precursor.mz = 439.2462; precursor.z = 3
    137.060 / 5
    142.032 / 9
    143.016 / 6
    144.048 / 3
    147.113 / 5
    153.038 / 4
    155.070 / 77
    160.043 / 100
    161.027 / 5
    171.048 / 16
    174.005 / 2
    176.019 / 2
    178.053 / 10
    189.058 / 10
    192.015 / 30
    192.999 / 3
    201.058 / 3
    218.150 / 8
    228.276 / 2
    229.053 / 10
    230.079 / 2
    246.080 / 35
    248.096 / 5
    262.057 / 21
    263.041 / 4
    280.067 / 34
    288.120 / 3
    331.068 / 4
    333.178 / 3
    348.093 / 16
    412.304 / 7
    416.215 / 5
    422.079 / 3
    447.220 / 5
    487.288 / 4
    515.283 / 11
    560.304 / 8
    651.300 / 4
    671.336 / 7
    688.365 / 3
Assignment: KTDAVLQLNDAK
Est. probability: 90%
Elemental formula: C56H98N16O20
Intensity explained: 12%
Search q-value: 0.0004
Source protein: Apolipophorins (DBV15_00558, A0A4S2KSG0)
Residues: 1915-1926
Residues the ladder does not order: K1-A4
Labelled peaks: [(147.113, "y1"), (218.150, "y2"), (333.178, "y3"), (416.215, "b4"), (447.220, "y4"), (487.288, "a5"), (515.283, "b5"), (560.304, "y5"), (671.336, "y6-NH3"), (688.365, "y6")]

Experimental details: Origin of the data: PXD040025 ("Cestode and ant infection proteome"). Taxon: Temnothorax nylanderi. The peptides come from proteins digested with trypsin. The instrument in this experiment was Q Exactive HF; ions were fragmented by HCD.